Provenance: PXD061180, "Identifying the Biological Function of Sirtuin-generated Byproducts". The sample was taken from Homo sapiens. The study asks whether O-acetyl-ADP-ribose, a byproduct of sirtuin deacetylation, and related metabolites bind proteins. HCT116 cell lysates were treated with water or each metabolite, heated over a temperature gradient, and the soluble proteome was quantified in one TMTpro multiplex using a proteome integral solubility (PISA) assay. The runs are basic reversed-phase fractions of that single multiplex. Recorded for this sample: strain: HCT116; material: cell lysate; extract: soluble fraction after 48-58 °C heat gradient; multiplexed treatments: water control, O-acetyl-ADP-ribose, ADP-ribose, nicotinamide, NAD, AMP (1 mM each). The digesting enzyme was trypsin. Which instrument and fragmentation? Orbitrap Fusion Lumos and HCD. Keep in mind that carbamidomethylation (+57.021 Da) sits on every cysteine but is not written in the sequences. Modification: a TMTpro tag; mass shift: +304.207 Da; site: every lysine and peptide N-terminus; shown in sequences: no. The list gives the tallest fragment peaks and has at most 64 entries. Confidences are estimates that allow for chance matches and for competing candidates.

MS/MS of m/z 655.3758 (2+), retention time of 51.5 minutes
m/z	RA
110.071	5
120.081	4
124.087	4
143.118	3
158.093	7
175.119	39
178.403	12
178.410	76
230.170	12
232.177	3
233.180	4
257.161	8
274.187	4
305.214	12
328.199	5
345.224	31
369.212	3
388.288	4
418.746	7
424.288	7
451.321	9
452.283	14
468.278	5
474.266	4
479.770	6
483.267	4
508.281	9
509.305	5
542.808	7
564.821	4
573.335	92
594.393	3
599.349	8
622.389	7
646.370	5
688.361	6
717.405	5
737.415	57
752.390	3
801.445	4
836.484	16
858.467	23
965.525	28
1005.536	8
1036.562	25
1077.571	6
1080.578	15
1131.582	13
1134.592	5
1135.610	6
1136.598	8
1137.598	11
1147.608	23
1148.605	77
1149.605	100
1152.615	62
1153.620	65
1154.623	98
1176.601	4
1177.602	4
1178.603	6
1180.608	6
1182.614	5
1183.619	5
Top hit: FGLDVEAVR, probability 99%
Error: +0.6 ppm
Bond coverage: 8 of 8
Taxon: Homo sapiens
Observed mass: 1308.737 Da
Annotated peaks:
175.119: y1
274.187: y2
345.224: y3
474.266: y4
573.335: y5
688.361: y6
801.445: y7
858.467: y8
452.283: b1
509.305: b2
622.389: b3
737.415: b4
836.484: b5
965.525: b6
1036.562: b7
158.093: y1-17
257.161: y2-17
328.199: y3-17
424.288: a1
594.393: a3
646.370: parent-18^2+
120.081: imm(F)
305.214: intact tag